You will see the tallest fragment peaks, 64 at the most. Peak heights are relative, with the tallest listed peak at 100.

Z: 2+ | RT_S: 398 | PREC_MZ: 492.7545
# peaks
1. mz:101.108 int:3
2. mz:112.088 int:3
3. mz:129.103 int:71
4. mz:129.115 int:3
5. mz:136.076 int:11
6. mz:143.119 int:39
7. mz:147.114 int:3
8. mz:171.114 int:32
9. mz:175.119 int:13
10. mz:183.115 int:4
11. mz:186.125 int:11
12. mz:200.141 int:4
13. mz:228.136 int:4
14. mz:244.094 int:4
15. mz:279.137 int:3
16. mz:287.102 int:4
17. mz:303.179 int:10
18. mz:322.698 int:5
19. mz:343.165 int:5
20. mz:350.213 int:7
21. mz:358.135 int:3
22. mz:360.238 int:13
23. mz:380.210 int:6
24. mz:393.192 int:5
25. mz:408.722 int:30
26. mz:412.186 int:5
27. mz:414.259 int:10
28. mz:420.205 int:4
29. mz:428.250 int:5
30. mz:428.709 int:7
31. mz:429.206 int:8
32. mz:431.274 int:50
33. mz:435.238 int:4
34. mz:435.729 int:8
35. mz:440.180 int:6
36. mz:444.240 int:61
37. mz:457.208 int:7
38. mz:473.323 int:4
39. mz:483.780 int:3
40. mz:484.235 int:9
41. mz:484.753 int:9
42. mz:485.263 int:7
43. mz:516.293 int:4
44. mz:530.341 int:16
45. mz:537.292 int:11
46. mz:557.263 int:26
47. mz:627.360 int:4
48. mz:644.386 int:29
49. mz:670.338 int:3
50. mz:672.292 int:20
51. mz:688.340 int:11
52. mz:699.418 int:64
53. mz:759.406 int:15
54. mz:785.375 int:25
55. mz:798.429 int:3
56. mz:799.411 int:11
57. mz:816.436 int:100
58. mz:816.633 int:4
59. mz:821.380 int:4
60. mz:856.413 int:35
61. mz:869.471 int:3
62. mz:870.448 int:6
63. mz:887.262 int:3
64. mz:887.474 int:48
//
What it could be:
* KAIDHNMR, probability 90%
Modifications: none
Matched intensity: 17%
Source protein: 4Fe-4S dicluster domain-containing protein (SAMN02745219_03545, A0A1M6MWH4)
Order not fixed by the main ion series: N6-M7
Labelled peaks: 101.108 [a1], 112.088 [R-NH3 immonium], 129.115 [R immonium], 175.119 [y1], 183.115 [b2-NH3], 200.141 [b2], 279.137 [y4^2], 393.192 [y6^2], 420.205 [y3], 428.250 [b4], 428.709 [y7^2], 557.263 [y4], 672.292 [y5], 785.375 [y6], 856.413 [y7]

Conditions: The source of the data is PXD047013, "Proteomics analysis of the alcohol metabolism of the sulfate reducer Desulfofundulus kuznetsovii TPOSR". The material is from Desulfofundulus sp. TPOSR. Sample conditions: strain: TPOSR (DSM 110707); genome: GCF_011393055.1; material: cells; treatment: lactate (20 mM) as electron donor; time: mid-exponential phase. Enzymatic digestion was performed using trypsin. Mass spectrometer: Orbitrap Exploris 480. Fragmentation method: HCD.